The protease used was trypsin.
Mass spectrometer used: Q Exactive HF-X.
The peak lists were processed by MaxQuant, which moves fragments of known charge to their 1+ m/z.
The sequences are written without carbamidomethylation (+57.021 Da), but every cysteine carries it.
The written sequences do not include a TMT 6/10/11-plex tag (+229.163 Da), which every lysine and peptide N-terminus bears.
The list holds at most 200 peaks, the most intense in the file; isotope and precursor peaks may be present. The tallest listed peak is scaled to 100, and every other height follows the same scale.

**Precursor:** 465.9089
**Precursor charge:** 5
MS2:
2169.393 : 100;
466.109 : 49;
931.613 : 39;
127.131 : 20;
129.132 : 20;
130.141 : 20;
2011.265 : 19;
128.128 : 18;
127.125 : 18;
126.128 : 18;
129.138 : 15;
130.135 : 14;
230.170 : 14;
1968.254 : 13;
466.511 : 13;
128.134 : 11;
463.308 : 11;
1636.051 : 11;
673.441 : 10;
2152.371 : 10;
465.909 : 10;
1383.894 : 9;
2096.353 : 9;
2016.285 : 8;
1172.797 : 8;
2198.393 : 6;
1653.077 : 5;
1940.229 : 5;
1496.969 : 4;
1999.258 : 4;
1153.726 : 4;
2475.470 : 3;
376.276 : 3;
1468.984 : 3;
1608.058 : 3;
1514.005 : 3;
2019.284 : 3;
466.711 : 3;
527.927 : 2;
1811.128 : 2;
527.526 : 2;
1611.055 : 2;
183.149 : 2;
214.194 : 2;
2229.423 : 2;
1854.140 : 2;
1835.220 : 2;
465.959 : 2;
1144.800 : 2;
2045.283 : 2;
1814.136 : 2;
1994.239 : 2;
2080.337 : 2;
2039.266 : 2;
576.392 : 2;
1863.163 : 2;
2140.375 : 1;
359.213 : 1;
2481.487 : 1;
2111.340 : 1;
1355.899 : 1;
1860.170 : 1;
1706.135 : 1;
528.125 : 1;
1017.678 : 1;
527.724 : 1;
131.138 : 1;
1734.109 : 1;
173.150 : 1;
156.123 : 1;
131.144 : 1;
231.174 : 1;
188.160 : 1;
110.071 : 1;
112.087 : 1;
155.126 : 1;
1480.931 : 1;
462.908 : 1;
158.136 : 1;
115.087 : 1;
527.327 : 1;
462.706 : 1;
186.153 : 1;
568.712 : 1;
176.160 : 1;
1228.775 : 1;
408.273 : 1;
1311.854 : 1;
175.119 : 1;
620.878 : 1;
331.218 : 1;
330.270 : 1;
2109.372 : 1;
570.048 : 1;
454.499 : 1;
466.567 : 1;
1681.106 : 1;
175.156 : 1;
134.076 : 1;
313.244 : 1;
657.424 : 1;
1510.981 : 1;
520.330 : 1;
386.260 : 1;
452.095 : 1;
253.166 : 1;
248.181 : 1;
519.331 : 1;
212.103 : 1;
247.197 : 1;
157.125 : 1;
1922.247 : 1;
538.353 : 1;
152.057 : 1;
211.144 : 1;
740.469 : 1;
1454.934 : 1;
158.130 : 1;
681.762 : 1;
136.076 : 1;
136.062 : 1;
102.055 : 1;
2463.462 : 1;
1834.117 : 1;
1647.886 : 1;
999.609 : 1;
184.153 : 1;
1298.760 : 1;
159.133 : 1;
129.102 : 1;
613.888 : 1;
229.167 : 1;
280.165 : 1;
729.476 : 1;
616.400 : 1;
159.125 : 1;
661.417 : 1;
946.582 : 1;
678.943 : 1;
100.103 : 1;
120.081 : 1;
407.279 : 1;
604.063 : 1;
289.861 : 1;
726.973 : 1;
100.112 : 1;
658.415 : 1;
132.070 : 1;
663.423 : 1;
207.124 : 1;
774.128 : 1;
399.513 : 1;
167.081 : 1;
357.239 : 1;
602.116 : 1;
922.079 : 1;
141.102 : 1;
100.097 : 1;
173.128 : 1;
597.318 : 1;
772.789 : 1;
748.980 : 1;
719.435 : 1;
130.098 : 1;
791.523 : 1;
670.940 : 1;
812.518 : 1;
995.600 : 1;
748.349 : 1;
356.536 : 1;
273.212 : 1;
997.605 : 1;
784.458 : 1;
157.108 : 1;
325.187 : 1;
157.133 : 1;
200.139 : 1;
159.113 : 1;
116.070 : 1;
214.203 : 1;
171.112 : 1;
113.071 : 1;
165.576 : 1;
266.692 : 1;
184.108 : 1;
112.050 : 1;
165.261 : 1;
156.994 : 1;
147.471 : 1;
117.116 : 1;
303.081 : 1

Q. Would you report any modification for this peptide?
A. No, there is none to report.

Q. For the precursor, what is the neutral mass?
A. 2324.508 Da, from (m/z − 1.00728) × 5.

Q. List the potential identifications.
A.
1. EVKKPNLRPISK (very strong)

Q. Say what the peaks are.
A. 127.131 [tag reporter], 129.132 [tag reporter], 130.141 [tag reporter], 128.128 [tag reporter], 127.125 [tag reporter], 126.128 [tag reporter], 129.138 [tag reporter], 130.135 [tag reporter], 230.170 [cleaved tag], 128.134 [tag reporter], 463.308 [y2+], 1636.051 [b8-NH3+], 673.441 [y4+], 465.909 [parent^5], 1383.894 [b6+], 1172.797 [b4+], 1653.077 [b8+], 1496.969 [b7+], 1153.726 [y8+], 376.276 [y1+], 1468.984 [a7+], 1144.800 [a4+], 576.392 [y3+], 359.213 [b1+], 1355.899 [a6+], 131.138 [tag reporter], 131.144 [tag reporter], 231.174 [cleaved tag 13C], 112.087 [immonium R-NH3], 408.273 [b3++], 331.218 [a1+], 1510.981 [y9+], 520.330 [y7-NH3++], 102.055 [immonium E], 812.518 [y5-NH3+]

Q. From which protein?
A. SH3 and PX domain-containing protein 2B (SH3PXD2B, A1X283), residues 606 to 617.

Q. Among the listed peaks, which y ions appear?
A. y1, y2, y3, y4, y8 and y9.

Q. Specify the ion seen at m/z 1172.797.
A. The peak at m/z 1172.797 belongs to b4+, i.e. the first 4 residues (EVKK), charge 1+.

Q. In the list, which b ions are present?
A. b1, b3, b4, b6, b7 and b8.